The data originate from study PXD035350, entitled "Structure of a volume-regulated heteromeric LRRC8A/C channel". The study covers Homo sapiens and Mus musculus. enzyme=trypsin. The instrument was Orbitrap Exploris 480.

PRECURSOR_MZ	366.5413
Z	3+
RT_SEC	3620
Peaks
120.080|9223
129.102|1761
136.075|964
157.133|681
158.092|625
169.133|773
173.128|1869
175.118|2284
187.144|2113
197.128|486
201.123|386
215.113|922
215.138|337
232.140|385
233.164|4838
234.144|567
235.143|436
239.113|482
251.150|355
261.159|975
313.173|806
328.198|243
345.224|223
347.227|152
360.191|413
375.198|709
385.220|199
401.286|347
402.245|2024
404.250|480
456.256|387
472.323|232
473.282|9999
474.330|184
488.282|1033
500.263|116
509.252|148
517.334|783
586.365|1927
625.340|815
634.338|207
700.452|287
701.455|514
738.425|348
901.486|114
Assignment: [-17.0265]-QVPGFLQLGR
Reliability: confident, 99%
Mods: cyclisation to pyroglutamate on the N-terminus; Molecular formula: C51H80N14O13; Monoisotopic mass: 1096.6029 Da; Error: -0.8 ppm; Intensity explained: 63%; Bond coverage: 5 of 9; Observed mass: 1096.602 Da; Residues whose order the peaks leave open: Q1-F5
Annotated peaks: 175.118 [y1], 232.140 [y2], 345.224 [y3], 473.282 [y4], 586.365 [y5], 158.092 [y1-NH3], 215.113 [y2-NH3], 328.198 [y3-NH3], 456.256 [y4-NH3], 169.133 [internal VP-CO], 197.128 [internal VP], 233.164 [internal FL-CO], 261.159 [internal FL], 120.080 [F immonium]